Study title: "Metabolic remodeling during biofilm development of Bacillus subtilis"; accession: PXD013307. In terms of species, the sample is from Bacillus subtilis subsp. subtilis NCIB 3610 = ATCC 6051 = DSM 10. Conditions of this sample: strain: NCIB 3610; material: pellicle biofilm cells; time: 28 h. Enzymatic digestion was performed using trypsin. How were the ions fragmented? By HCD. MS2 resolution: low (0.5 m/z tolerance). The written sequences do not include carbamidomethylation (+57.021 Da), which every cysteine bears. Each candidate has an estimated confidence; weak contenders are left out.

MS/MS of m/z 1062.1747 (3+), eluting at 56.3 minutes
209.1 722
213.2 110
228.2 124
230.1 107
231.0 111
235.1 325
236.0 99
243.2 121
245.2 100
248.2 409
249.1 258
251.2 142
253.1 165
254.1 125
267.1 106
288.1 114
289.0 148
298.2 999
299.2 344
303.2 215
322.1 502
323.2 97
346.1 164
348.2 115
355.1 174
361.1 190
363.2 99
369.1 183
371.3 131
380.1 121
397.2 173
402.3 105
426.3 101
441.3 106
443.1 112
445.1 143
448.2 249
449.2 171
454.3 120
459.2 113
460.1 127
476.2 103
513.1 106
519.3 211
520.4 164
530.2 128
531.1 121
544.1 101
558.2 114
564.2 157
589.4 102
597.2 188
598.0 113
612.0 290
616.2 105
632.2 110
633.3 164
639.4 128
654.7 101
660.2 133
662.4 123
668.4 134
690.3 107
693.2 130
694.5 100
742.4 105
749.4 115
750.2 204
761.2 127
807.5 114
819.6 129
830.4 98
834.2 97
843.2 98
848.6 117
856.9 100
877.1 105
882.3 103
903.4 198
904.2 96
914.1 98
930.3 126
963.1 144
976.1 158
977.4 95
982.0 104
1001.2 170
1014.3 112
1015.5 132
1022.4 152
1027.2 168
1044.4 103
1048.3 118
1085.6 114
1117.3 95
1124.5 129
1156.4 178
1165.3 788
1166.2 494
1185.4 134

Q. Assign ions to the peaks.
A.
303.2: y3
807.5: y7
982.0: y18(2+)
209.1: b2
322.1: b3
235.1: b4(2+)
597.2: b5
612.0: b10(2+)
668.4: b11(2+)
914.1: b16(2+)
1124.5: y10-18

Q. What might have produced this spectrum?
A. AHLFQLMDEHLYLSAGSEDGYFELDGVK 99%

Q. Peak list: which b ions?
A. b2, b3, b4, b5, b10, b11 and b16.

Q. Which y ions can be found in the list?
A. y3, y7 and y18.